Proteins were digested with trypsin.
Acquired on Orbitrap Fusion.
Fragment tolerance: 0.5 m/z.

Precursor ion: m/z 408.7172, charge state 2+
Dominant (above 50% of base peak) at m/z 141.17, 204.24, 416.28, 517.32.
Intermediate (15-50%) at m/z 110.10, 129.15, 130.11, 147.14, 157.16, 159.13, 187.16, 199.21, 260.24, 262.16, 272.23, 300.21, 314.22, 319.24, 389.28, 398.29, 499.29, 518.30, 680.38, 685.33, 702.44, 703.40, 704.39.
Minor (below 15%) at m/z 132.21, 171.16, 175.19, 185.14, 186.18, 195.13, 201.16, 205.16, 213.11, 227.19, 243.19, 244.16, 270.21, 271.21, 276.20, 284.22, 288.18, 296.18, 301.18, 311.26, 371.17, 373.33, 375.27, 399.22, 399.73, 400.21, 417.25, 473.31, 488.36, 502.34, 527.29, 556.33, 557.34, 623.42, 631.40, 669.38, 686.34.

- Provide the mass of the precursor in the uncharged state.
  815.420 Da, obtained as 2 × (m/z − 1.00728).

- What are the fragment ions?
  y1 (147.14), y2 (204.24), y3 (319.24), y4 (416.28), y5 (517.32), y6 (703.40), b2 (300.21), y1-H2O (129.15), y1-NH3 (130.11), y2-NH3 (187.16), y4-H2O (398.29), y5-H2O (499.29), a2 (272.23), a3 (373.33), prec-H2O(2+) (399.73), immonium W (159.13), y4 iso1 (417.25), y5 iso1 (518.30), y6 iso1 (704.39)

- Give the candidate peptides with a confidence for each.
  IWTPDGK (prob. 99%)